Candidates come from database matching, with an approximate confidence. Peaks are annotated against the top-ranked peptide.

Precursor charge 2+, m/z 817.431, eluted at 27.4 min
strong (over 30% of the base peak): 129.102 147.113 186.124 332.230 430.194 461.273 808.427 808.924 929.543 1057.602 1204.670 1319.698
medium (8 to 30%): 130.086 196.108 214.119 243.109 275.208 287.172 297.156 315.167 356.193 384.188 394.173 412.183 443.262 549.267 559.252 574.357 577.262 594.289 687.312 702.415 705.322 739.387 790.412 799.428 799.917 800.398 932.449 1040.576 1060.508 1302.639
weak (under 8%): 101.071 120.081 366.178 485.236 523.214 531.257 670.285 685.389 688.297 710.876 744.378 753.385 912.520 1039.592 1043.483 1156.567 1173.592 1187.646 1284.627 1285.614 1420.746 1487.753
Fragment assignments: 147.113 y1 +K | 275.208 y2 +K | 332.230 y3 +G | 461.273 y4 +E | 574.357 y5 +L | 702.415 y6 +Q | 929.543 y8 +LN | 1057.602 y9 +Q | 1204.670 y10 +F | 1319.698 y11 +D | 1420.746 y12 +T | 710.876 y12²⁺ | 739.387 y13²⁺ +G | 214.119 b2 +(fo)-KG | 315.167 b3 +T | 430.194 b4 +D | 577.262 b5 +F | 705.322 b6 +Q | 932.449 b8 +LN | 1060.508 b9 +Q | 1173.592 b10 +L | 1302.639 b11 +E | 1487.753 b13 +GK | 744.378 b13²⁺ | 130.086 y1-NH3 | 443.262 y4-H2O | 685.389 y6-NH3 | 799.428 y7-NH3 | 912.520 y8-NH3 | 1039.592 y9-H2O | 1040.576 y9-NH3 | 1187.646 y10-NH3 | 196.108 b2-H2O | 297.156 b3-H2O | 412.183 b4-H2O | 559.252 b5-H2O | 687.312 b6-H2O | 688.297 b6-NH3 | 800.398 b7-H2O | 1043.483 b9-NH3 | 1156.567 b10-NH3 | 1284.627 b11-H2O | 1285.614 b11-NH3 | 129.102 a1 | 186.124 a2 | 287.172 a3 | 549.267 a5 | 808.427 precursor-H2O²⁺ | 808.924 precursor-NH3²⁺ | 243.109 int NQ | 356.193 int QLN | 485.236 int NQLE | 101.071 imm. Q | 120.081 imm. F
Interpretation: (fo)-KGTDFQLNQLEGKK
Confidence in the match: probable
PTMs: formylation on the N-terminus; Monoisotopic mass: 1632.8471 Da; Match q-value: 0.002; Observed mass: 1632.847 Da

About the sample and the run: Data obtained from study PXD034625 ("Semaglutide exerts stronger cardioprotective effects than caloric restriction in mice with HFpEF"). Source organism: Mus musculus. The sample: material: blood plasma. Proteolytic enzyme: trypsin. Fragmentation technique: HCD.